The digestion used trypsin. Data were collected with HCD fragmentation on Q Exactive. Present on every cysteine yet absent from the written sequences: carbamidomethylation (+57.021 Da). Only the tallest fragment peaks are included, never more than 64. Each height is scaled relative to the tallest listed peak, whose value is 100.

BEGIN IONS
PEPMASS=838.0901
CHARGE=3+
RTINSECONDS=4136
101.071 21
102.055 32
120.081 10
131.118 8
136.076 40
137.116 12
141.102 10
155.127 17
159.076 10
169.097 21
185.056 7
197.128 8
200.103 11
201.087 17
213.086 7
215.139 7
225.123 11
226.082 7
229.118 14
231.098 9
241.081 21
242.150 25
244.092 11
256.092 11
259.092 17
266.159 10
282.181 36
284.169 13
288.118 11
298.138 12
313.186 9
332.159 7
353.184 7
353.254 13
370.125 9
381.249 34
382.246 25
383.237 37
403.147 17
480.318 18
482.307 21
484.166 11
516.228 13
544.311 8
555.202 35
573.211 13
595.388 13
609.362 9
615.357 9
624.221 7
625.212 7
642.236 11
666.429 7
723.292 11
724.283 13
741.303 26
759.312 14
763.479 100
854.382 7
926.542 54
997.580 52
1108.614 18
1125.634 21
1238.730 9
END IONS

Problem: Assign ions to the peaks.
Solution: 101.071 [immonium Q]; 102.055 [a1]; 136.076 [immonium Y]; 137.116 [y1-H2O]; 141.102 [internal PA-CO]; 155.127 [y1]; 159.076 [internal AS]; 169.097 [internal PA]; 200.103 [internal QA]; 201.087 [internal AE]; 226.082 [internal EN-H2O]; 229.118 [internal ID]; 231.098 [a2]; 241.081 [b2-H2O]; 242.150 [internal LQ]; 244.092 [internal EN]; 259.092 [b2]; 266.159 [y2-H2O]; 282.181 [internal PAL]; 284.169 [y2]; 288.118 [internal SAE]; 313.186 [internal LQA]; 332.159 [internal AYP]; 370.125 [b3-H2O]; 381.249 [internal PALV]; 382.246 [y7^2]; 383.237 [y3]; 403.147 [internal DSAE]; 480.318 [internal PALVV]; 482.307 [y4]; 484.166 [b4-H2O]; 555.202 [b5-H2O]; 573.211 [b5]; 595.388 [y5]; 609.362 [internal PALVVE]; 642.236 [b6-H2O]; 666.429 [y6]; 741.303 [b7-H2O]; 759.312 [b7]; 763.479 [y7]; 854.382 [b8-H2O]; 926.542 [y8]; 997.580 [y9]; 1108.614 [y10-NH3]; 1125.634 [y10]; 1238.730 [y11]

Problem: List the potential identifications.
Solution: EEENASVIDSAELQAYPALVVEK[Label:13C(6)15N(2)]
Reliability: confident

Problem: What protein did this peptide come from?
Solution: DNA-dependent protein kinase catalytic subunit (PRKDC, P78527), residues 3427 to 3449.

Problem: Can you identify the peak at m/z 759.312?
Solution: m/z 759.312: b7, the first 7 residues (EEENASV), charge 1+.

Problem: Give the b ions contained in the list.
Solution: b2, b5 and b7.